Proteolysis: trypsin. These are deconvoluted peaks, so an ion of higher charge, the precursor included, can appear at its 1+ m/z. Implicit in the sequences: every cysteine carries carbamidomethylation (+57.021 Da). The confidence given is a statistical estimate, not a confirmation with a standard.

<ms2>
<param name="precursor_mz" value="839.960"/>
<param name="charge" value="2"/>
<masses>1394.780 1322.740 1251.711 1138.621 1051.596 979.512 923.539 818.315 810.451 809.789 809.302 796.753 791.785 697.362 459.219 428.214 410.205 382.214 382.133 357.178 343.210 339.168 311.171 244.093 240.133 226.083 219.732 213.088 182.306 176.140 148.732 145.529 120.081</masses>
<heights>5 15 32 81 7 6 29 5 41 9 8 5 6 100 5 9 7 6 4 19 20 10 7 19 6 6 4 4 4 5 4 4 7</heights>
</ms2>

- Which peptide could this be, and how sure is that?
  1. ENLALSQLIPAADAPR (prob. 0.99)

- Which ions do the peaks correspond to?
  343.210 -> y3, 697.362 -> y7, 810.451 -> y8, 923.539 -> y9, 1051.596 -> y10, 1138.621 -> y11, 1251.711 -> y12, 1322.740 -> y13, 244.093 -> b2, 357.178 -> b3, 428.214 -> b4, 226.083 -> b2-18, 339.168 -> b3-18, 410.205 -> b4-18, 240.133 -> int(PAA)

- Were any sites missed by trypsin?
  None present.

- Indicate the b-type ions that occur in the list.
  b2, b3 and b4.

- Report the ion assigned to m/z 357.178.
  That's b3 at m/z 357.178, in other words the first 3 residues (ENL), charge 1+.

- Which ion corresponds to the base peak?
  At m/z 697.362 the ion is y7, which denotes the last 7 residues (PAADAPR), charge 1+.